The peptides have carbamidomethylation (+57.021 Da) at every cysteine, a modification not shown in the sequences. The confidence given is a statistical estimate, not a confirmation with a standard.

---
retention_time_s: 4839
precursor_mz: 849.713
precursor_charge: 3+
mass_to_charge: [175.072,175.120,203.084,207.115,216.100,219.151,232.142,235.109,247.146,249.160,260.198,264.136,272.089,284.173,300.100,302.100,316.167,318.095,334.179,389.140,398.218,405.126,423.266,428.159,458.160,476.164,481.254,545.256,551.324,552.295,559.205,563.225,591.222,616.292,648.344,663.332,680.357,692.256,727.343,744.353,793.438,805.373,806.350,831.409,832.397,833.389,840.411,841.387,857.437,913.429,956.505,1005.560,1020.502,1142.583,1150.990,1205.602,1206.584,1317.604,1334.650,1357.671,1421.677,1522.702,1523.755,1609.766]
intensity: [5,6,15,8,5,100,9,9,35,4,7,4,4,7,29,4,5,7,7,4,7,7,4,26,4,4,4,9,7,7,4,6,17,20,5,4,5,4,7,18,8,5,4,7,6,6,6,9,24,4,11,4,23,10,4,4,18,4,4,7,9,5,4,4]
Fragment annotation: 219.151: a2, 247.146: b2, 857.437: y7, 1020.502: y8, 616.292: y5, 1206.584: y9, 744.353: y6, 956.505: y8-CH4SO, 1142.583: y9-CH4SO, 545.256: y4, 1421.677: y11, 235.109: int FS, 793.438: y7-CH4SO, 207.115: int FS-CO, 552.295: y5-CH4SO, 398.218: y3, 334.179: b3, 405.126: int SSDD, 284.173: y2, 318.095: int SDD, 1357.671: y11-CH4SO, 840.411: y7-NH3, 680.357: y6-CH4SO, 175.072: int SS, 316.167: b3-H2O, 805.373: y13^2, 216.100: int SQ, 481.254: y4-CH4SO, 1609.766: y13, 1334.650: y10, 1317.604: y10-NH3, 302.100: int DDA, 913.429: y15^2, 1150.990: y20^2
Ranking:
1. VFSSDDATDSTSQWYLQAM[Oxidation]NHK, 0.99
Monoisotopic mass: 2546.1020 Da
Intensity explained: 65%
Cleavages seen: 14 of 21
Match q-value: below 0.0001

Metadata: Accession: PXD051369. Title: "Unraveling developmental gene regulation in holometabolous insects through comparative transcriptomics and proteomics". Sample species: Bombyx mori. Recorded for this sample: material: whole animal; time: egg, freshly laid (white); stage: egg. Protease used: trypsin. Instrument: Orbitrap Exploris 480, HCD.